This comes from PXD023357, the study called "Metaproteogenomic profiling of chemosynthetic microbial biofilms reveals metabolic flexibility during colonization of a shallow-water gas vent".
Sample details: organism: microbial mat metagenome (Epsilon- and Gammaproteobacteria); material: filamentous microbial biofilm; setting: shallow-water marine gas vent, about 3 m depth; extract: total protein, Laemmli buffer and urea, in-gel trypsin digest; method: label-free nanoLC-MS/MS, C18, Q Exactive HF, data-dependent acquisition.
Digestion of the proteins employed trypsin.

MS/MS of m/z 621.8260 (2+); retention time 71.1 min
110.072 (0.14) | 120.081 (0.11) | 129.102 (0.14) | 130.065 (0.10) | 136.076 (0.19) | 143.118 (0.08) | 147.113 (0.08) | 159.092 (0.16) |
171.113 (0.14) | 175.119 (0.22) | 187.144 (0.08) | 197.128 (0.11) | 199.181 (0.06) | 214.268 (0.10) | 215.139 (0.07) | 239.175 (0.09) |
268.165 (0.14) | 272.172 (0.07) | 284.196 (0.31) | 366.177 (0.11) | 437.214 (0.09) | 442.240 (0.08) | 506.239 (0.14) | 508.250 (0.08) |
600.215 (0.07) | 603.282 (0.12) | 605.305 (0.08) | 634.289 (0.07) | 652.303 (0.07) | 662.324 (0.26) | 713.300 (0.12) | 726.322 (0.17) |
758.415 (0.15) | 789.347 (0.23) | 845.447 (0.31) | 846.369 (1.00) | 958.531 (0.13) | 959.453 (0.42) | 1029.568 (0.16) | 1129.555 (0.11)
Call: LGILGGENAQDR
Posterior probability: 0.99
Modified residues: none; Chemical formula: C51H87N17O19; Theoretical neutral mass: 1241.6364 Da; Intensity explained: 41%; Bonds covered: 7 of 11; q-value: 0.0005; Observed mass: 1241.637 Da; Order not fixed by the main ion series: G6-E7, N8-D11
Annotated peaks:
- 143.118: a2
- 171.113: b2
- 175.119: y1
- 284.196: b3
- 603.282: y5
- 789.347: y7
- 846.369: y8
- 959.453: y9
- 1129.555: y11